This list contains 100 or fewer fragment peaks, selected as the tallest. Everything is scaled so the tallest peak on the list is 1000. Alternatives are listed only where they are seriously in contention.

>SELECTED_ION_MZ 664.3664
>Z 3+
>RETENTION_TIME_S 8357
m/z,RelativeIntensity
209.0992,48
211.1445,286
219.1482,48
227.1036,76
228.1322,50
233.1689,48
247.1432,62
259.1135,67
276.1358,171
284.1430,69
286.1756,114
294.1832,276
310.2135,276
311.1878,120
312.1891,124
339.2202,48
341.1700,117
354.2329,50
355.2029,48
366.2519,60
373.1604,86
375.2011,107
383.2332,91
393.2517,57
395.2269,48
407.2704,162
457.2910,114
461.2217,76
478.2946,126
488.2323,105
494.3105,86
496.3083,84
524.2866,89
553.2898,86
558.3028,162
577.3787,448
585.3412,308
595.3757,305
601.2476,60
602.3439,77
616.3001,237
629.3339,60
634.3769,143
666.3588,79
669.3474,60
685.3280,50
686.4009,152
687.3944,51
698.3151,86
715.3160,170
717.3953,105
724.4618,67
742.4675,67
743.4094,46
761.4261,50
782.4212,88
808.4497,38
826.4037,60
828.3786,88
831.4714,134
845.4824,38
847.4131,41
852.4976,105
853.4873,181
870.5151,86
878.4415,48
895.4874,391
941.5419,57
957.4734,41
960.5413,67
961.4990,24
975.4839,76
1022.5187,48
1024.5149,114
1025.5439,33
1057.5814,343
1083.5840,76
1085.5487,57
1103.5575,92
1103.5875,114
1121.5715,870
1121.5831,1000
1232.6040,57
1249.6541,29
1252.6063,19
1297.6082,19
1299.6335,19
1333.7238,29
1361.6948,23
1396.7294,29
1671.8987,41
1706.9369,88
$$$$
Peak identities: 294.1832 (y2 +FK) | 407.2704 (y3 +L) | 895.4874 (y7) | 1024.5149 (y8 +E) | 1121.5715 (y9 +P) | 1249.6541 (y10 +Q) | 286.1756 (b3 +LAT) | 383.2332 (b4 +P) | 496.3083 (b5 +L) | 595.3757 (b6 +V) | 742.4675 (b7 +F) | 870.5151 (b8 +Q) | 831.4714 (y7-CH4SO) | 878.4415 (y7-NH3) | 1103.5575 (y9-H2O) | 1232.6040 (y10-NH3) | 616.3001 (y10-H2O²⁺) | 478.2946 (b5-H2O) | 577.3787 (b6-H2O) | 852.4976 (b8-H2O) | 853.4873 (b8-NH3) | 310.2135 (int(PLV)) | 585.3412 (int(PLVFQ)) | 715.3160 (int(PENM[+15.9949]QV))
Possible sequences: {"LATPLVFQPENM[+15.9949]QVLFK": "very strong"}
Modifications: oxidation on M12
Theoretical neutral mass: 1990.0598 Da
Backbone bonds with an ion: 10 of 16
Residues whose order the peaks leave open: L1-T3, N11-V14, F16-K17

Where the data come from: The biological material was derived from Xenopus laevis. The sample: material: chromatin immunoprecipitate from sperm nuclei replicated in egg extract; extract: formaldehyde cross-linked chromatin immunoprecipitation, in-gel tryptic digest. The peptides come from proteins digested with trypsin. MS/MS acquired on TripleTOF 4600.